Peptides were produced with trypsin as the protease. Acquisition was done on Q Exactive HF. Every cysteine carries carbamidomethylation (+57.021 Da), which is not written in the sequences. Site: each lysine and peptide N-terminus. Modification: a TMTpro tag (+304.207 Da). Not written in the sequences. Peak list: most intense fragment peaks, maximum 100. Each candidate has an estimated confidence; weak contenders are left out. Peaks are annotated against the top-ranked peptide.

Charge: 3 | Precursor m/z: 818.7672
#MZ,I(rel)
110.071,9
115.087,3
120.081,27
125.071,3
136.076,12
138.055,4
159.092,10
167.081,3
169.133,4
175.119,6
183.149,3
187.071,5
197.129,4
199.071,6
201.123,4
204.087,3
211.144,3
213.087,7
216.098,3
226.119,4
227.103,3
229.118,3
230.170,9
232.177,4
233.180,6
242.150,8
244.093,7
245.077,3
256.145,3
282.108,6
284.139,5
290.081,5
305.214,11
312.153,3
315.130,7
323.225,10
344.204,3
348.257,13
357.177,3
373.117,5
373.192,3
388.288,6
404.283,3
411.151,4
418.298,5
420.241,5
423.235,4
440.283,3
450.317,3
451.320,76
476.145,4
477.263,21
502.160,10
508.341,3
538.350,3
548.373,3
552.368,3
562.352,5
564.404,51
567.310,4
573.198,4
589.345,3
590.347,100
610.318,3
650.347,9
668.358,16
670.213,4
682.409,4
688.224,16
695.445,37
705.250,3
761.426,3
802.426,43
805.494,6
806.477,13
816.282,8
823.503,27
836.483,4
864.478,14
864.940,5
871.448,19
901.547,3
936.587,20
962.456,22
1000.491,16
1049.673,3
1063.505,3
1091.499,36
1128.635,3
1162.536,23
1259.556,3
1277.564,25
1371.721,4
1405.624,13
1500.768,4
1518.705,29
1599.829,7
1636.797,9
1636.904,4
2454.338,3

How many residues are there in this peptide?
16 residues.

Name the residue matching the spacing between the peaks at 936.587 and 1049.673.
The observed gap, 113.086, agrees with the residue mass of leucine or isoleucine (L/I), 113.084.

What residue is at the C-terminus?
Lysine (K)

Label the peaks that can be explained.
451.32 -> y(1); 564.40 -> y(2); 695.45 -> y(3); 823.50 -> y(4); 936.59 -> y(5); 1049.67 -> y(6); 477.26 -> b(2); 590.35 -> b(3); 802.43 -> b(5); 962.46 -> b(6); 1091.50 -> b(7); 1162.54 -> b(8); 1277.56 -> b(9); 1405.62 -> b(10); 1518.71 -> b(11); 805.49 -> y(4)-H2O; 806.48 -> y(4)-NH3; 1259.56 -> b(9)-H2O; 562.35 -> a(3); 1063.51 -> a(7); 183.15 -> LP-CO internal; 187.07 -> AD internal; 201.12 -> DL-CO internal; 211.14 -> LP internal; 213.09 -> PD internal; 216.10 -> DQ-CO internal; 229.12 -> DL internal; 242.15 -> QL internal; 244.09 -> DQ internal; 290.08 -> CE internal; 315.13 -> ADQ internal; 357.18 -> DQL internal; 373.12 -> PDC internal; 373.19 -> LQM internal; 476.15 -> DCEA internal; 502.16 -> PDCE internal; 573.20 -> PDCEA internal; 688.22 -> PDCEAD internal; 305.21 -> cleaved tag

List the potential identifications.
GDLPDCEADQLLQMIK (prob. 0.99)

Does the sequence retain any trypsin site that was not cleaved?
Count: 0.

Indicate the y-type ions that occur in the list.
y1, y2, y3, y4, y5 and y6.

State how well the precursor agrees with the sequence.
That is an error of +0.3 ppm, since the calculated m/z is 818.7670.

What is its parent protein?
Ataxin-3 (Atxn3, O35815), residues 167 to 182.